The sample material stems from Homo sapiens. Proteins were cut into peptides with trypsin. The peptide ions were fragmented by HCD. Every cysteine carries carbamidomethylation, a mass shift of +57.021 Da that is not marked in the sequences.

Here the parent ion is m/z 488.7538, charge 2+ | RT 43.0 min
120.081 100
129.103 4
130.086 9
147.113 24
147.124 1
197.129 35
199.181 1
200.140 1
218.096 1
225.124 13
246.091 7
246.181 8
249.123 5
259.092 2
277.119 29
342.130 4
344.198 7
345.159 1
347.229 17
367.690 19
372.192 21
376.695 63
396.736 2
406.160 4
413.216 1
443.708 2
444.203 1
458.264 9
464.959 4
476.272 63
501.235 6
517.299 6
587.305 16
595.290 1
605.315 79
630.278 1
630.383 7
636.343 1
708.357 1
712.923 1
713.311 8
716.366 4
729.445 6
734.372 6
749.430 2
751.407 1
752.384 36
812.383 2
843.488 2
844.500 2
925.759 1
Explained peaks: 120.081 is imm(F) | 129.103 is y(1)-H2O | 130.086 is y(1)-NH3 | 147.113 is y(1) | 197.129 is a(2) | 225.124 is b(2) | 246.181 is y(2) | 249.123 is int(FE-CO) | 259.092 is int(EE) | 277.119 is int(FE) | 344.198 is a(3) | 347.229 is y(3) | 367.690 is y(6)-H2O++ | 372.192 is b(3) | 376.695 is y(6)++ | 406.160 is int(FEE) | 458.264 is y(4)-H2O | 476.272 is y(4) | 501.235 is b(4) | 587.305 is y(5)-H2O | 605.315 is y(5) | 630.278 is b(5) | 713.311 is b(6)-H2O | 734.372 is y(6)-H2O | 752.384 is y(6) | 812.383 is b(7)-H2O
Peptide: (pyro)-QLFEETVK
Est. probability: 99%
Mods: cyclisation to pyroglutamate on the N-terminus
Molecular formula: C45H69N9O15
Calculated mass: 975.4913 Da
Source protein: Golgin subfamily A member 7B (GOLGA7B, Q2TAP0)
Residues: 50-57
Species: Homo sapiens
Measured neutral mass: 975.493 Da